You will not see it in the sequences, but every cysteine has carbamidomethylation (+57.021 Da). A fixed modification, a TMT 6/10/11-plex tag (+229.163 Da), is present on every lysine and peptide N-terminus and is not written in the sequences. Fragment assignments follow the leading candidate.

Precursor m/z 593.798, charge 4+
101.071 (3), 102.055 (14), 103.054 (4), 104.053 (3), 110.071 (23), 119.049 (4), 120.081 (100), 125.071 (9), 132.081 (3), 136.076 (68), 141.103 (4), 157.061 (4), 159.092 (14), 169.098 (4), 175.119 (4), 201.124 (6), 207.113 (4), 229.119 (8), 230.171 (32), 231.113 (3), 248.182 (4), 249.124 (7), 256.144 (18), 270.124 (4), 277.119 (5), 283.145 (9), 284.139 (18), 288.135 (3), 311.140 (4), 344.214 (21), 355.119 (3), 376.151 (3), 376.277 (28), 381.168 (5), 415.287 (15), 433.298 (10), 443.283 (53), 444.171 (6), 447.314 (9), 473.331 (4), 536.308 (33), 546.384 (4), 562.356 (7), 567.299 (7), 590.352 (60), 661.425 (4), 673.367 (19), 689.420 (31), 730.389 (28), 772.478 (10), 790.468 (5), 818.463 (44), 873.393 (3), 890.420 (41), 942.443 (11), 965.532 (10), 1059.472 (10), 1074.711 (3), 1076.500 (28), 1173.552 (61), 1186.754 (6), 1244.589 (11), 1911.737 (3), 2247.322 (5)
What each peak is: 376.277 y1, 536.308 y2, 673.367 y3, 730.389 y4, 890.420 y5, 1076.500 y6, 1173.552 y7, 1244.589 y8, 344.214 b1, 443.283 b2, 590.352 b3, 689.420 b4, 818.463 b5, 965.532 b6, 873.393 y5-NH3, 1059.472 y6-NH3, 415.287 a2, 562.356 a3, 661.425 a4, 790.468 a5, 141.103 int. AP-CO, 169.098 int. AP, 201.124 int. VE-CO, 229.119 int. VE, 249.124 int. EF-CO, 256.144 int. PW-CO, 277.119 int. EF, 283.145 int. FY-CO, 284.139 int. PW, 311.140 int. FY, 355.119 int. CGH, 444.171 int. PWC, 102.055 imm(E), 110.071 imm(H), 120.081 imm(F), 136.076 imm(Y), 159.092 imm(W), 230.171 cleaved tag
Interpretation: NVFVEFYAPWCGHCK (prob. 99%)
Calculated monoisotopic mass: 2371.1648 Da | Intensity explained: 87% | Source protein: Protein disulfide-isomerase (P4HB, P07237) | Organism: Homo sapiens | Measured neutral mass: 2371.163 Da

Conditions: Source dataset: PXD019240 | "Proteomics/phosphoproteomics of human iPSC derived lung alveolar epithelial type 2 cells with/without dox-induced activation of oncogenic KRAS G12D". Taxonomy: Homo sapiens. Conditions of this sample: strain: iPSC line with NKX2-1 GFP and SFTPC tdTomato reporters; material: iPSC-derived alveolar epithelial type 2 cells; genotype: doxycycline-inducible KRAS G12D in AAVS1; extract: whole proteome; tmt mix: doxycycline vs vehicle. Proteolysis: trypsin. Spectra from Q Exactive HF-X. Fragment peaks have been charge-reduced to 1+ wherever their charge could be determined.